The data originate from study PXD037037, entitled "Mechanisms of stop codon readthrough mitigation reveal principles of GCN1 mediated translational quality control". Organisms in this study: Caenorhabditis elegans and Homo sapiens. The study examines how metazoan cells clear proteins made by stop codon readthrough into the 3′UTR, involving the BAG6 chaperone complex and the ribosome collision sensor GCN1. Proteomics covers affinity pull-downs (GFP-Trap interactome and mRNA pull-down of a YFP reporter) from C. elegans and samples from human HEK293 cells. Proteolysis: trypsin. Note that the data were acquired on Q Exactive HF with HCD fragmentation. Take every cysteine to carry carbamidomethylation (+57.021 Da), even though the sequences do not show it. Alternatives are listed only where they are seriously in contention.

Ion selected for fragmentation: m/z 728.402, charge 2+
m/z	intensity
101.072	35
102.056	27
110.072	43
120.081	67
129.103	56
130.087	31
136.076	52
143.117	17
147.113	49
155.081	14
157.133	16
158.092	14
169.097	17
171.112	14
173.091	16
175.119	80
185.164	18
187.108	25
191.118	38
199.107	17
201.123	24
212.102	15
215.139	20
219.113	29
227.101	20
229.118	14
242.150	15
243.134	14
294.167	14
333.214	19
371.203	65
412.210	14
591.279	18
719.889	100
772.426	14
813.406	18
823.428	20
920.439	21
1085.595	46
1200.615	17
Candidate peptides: {"RVDLAEEIQQVR": "90%"}
Modifications: none
Theoretical neutral mass: 1454.7841 Da
Intensity explained: 36%
Taxon: Caenorhabditis elegans
Observed mass: 1454.789 Da
Order not fixed by the main ion series: R1-V2, L4-E6, I8-V11
Fragment assignments: 101.072 [Q immonium], 102.056 [E immonium], 158.092 [y1-NH3], 175.119 [y1], 371.203 [b3], 719.889 [precursor-NH3++], 772.426 [y6], 813.406 [b7], 1085.595 [y9], 1200.615 [y10]